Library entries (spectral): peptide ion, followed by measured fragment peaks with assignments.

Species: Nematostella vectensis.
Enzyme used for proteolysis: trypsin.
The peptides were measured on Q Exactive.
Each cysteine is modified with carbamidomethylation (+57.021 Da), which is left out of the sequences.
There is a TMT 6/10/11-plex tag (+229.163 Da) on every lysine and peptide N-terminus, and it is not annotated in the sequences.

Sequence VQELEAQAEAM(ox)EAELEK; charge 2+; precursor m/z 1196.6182
100.103 = 1
158.135 = 2
176.159 = 8
188.159 = 4
200.102 = 1 (internal-AQ)
229.166 = 1
230.169 = 50 (tag ion)
243.133 = 1 (internal-EL)
258.107 = 1 (internal-QE)
301.242 = 16 (a1)
313.242 = 1
329.144 = 1 (internal-EAQ)
329.237 = 23 (b1)
376.274 = 29 (y1)
429.301 = 2 (a2)
457.295 = 14 (b2)
487.306 = 1 (y2-H2O)
505.316 = 13 (y2)
558.343 = 8 (a3)
586.338 = 25 (b3)
618.400 = 14 (y3)
671.426 = 3 (a4)
699.421 = 14 (b4)
729.431 = 1 (y4-H2O)
747.441 = 6 (y4)
800.467 = 4 (y5-H2O)
818.478 = 9 (y5)
828.463 = 23 (b5)
899.500 = 12 (b6)
916.526 = 3
947.520 = 4 (y6)
999.563 = 2 (a7)
1027.558 = 12 (b7)
1030.558 = 5 (y7-CH4SO)
1098.595 = 8 (b8)
1101.594 = 6 (y8-CH4SO)
1121.603 = 1
1164.617 = 6 (precursor-CH4SO++)
1166.595 = 1
1227.637 = 7 (b9)
1230.638 = 3 (y9-CH4SO)
1298.672 = 4 (b10)
1301.673 = 5 (y10-CH4SO)
1365.675 = 1 (y10)
1381.710 = 1 (b11-CH4SO)
1412.714 = 1
1429.734 = 2 (y11-CH4SO)
1500.766 = 3 (y12-CH4SO)
1510.750 = 1 (b12-CH4SO)
1582.793 = 1
1629.814 = 2 (y13-CH4SO)
1630.815 = 3
1711.835 = 2
1743.898 = 2
1872.941 = 1
1953.966 = 2
2000.998 = 2
2100.072 = 1
2171.106 = 4
2171.148 = 1
2243.190 = 11
2311.219 = 9
2329.228 = 100
2375.214 = 3
Certainty: secure

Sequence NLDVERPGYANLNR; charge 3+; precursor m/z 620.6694
102.055 = 15 (immonium E)
110.071 = 13
112.087 = 35 (immonium R-NH3)
113.071 = 6
115.087 = 19
116.071 = 6
136.075 = 30 (immonium Y)
155.081 = 10 (internal-PG)
157.061 = 9
157.108 = 7 (y1-H2O)
158.092 = 19 (y1-NH3)
175.119 = 84 (y1)
176.159 = 10
186.087 = 7 (internal-AN)
188.159 = 6
226.118 = 6
228.134 = 7 (internal-NL)
230.170 = 43 (tag ion)
238.081 = 6
251.113 = 11
255.108 = 5
269.124 = 7
272.135 = 15 (y2-NH3)
316.217 = 5 (a1)
338.181 = 34
344.212 = 24 (b1)
368.192 = 5
376.275 = 6
385.219 = 9 (y3-NH3)
429.302 = 6 (a2)
457.297 = 14 (b2)
499.262 = 7 (y4-NH3)
516.287 = 7 (y4)
572.323 = 100 (b3)
587.326 = 14 (y5)
671.391 = 22 (b4)
750.387 = 9 (y6)
800.433 = 21 (b5)
817.461 = 12
887.434 = 12 (y8-NH3)
904.459 = 99 (y8)
928.540 = 8 (a6)
939.507 = 11 (b6-NH3)
956.534 = 30 (b6)
1043.536 = 19 (y9-NH3)
1060.563 = 20 (y9)
1245.677 = 8 (a9)
1271.647 = 6 (y11-NH3)
1273.672 = 10 (b9)
1288.673 = 59 (y11)
1316.714 = 7 (a10)
1344.709 = 17 (b10)
1403.696 = 5 (y12)
1430.754 = 9 (a11)
1458.750 = 44 (b11)
1516.779 = 5 (y13)
1543.847 = 12 (a12)
1571.837 = 6 (b12)
1613.809 = 21
1630.830 = 6
1657.878 = 5
1684.839 = 15
1701.863 = 35
1842.963 = 16
Certainty: secure

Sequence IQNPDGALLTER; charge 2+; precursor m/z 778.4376
110.071 = 5
112.087 = 5 (immonium R-NH3)
116.071 = 4
120.081 = 3
136.075 = 4
140.047 = 11
158.092 = 7 (y1-NH3)
168.065 = 3
175.119 = 62 (y1)
176.159 = 12
188.159 = 8
203.102 = 3 (internal-TE-CO)
213.086 = 4 (internal-PD)
230.170 = 100 (tag ion)
231.097 = 4 (internal-TE)
242.149 = 5 (internal-GAL)
248.180 = 3
269.124 = 5
287.135 = 5 (y2-NH3)
304.160 = 5 (y2)
307.105 = 4
315.259 = 37 (a1)
341.145 = 3 (internal-PDGA)
343.253 = 47 (b1)
376.275 = 5
388.182 = 8 (y3-NH3)
405.209 = 6 (y3)
427.732 = 13
443.316 = 5 (a2)
454.228 = 4 (internal-PDGAL)
463.250 = 6
471.312 = 39 (b2)
518.292 = 6 (y4)
529.328 = 3
557.361 = 12 (a3)
585.355 = 36 (b3)
631.376 = 3 (y5)
682.405 = 5 (b4)
706.358 = 4
715.358 = 6
715.418 = 3
741.425 = 3 (y7-H2O)
756.420 = 9
759.434 = 96 (y7)
797.434 = 36 (b5)
854.454 = 9 (b6)
857.432 = 3 (y8-NH3)
874.459 = 5 (y8)
897.498 = 7 (a7)
925.492 = 32 (b7)
971.513 = 39 (y9)
1010.577 = 3 (a8)
1038.574 = 24 (b8)
1068.530 = 5 (y10-NH3)
1085.557 = 18 (y10)
1151.660 = 9 (b9)
1195.604 = 5 (y11-H2O)
1213.614 = 30 (y11)
1224.584 = 3
1326.699 = 11
1380.713 = 8
1397.735 = 24
1398.732 = 72
1537.850 = 7
Certainty: secure

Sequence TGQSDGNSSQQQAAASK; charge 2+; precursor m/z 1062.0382
100.103 = 4
101.071 = 4 (immonium Q)
158.135 = 4
173.149 = 3
175.156 = 4
176.159 = 16
188.159 = 8
230.169 = 100 (tag ion)
257.123 = 4 (internal-QQ)
287.190 = 6
303.221 = 9 (a1)
331.216 = 22 (b1)
376.274 = 34 (y1)
388.238 = 9 (b2)
405.265 = 3
463.306 = 51 (y2)
488.301 = 9 (a3)
516.296 = 20 (b3)
534.343 = 37 (y3)
575.333 = 4 (a4)
603.327 = 10 (b4)
605.379 = 32 (y4)
620.355 = 3
621.337 = 3
646.368 = 4
676.416 = 30 (y5)
718.354 = 63 (b5)
775.373 = 6 (b6)
787.448 = 4 (y6-NH3)
792.402 = 3
804.474 = 14 (y6)
846.097 = 3
861.420 = 3 (a7)
889.417 = 13 (b7)
915.509 = 4 (y7-NH3)
932.533 = 10 (y7)
948.454 = 4 (a8)
976.449 = 11 (b8)
1040.526 = 5
1045.485 = 4
1047.534 = 4
1053.031 = 6 (precursor-H2O++)
1147.625 = 6 (y9)
1163.547 = 4 (a10)
1173.528 = 3 (b10-H2O)
1191.539 = 10 (b10)
1234.657 = 6 (y10)
1319.599 = 9 (b11)
1405.717 = 15 (y12)
1419.668 = 3 (a12)
1447.655 = 9 (b12)
1518.692 = 9 (b13)
1589.730 = 6 (b14)
1607.772 = 3 (y14)
1660.772 = 4 (b15)
1748.798 = 4
1793.863 = 4
1894.899 = 5
1948.924 = 7
1960.982 = 6
1965.940 = 12
1966.939 = 26
2088.018 = 5
2106.053 = 39
Certainty: secure